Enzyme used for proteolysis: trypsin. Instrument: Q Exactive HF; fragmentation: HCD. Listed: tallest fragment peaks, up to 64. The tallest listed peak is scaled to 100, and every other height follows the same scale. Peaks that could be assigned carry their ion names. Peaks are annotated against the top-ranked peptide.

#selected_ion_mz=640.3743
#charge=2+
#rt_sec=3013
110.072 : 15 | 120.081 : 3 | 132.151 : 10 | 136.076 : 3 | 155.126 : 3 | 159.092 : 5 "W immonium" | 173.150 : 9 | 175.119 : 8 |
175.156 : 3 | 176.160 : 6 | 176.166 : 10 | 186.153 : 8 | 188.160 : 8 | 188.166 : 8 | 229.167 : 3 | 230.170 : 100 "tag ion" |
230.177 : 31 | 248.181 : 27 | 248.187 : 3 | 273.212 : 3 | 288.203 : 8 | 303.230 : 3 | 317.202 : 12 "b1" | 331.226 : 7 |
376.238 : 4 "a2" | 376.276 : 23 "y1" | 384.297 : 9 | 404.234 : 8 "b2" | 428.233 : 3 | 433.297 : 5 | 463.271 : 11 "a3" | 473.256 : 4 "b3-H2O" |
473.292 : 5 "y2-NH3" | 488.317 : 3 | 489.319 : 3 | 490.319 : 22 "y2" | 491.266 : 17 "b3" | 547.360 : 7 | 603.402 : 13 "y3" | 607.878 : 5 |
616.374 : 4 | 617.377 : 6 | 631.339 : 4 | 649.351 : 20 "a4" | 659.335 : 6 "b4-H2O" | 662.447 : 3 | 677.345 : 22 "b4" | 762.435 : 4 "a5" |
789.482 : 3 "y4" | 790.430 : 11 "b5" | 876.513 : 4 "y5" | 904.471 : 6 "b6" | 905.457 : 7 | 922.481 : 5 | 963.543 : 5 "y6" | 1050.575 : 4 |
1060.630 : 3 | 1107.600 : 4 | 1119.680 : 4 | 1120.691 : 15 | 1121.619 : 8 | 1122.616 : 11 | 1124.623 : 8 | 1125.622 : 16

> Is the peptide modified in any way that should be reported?
Yes. To be listed: a TMT 6/10/11-plex tag on the N-terminus and a TMT 6/10/11-plex tag on K7.

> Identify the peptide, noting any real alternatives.
1) [TMT6plex]-SSSWINK[TMT6plex]	99%

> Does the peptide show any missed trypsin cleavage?
Missed sites: 0.

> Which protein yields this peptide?
Peroxisomal biogenesis factor 3 (PEX3, P56589), residues 221 to 227.

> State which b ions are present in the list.
b1, b2, b3, b4, b5 and b6.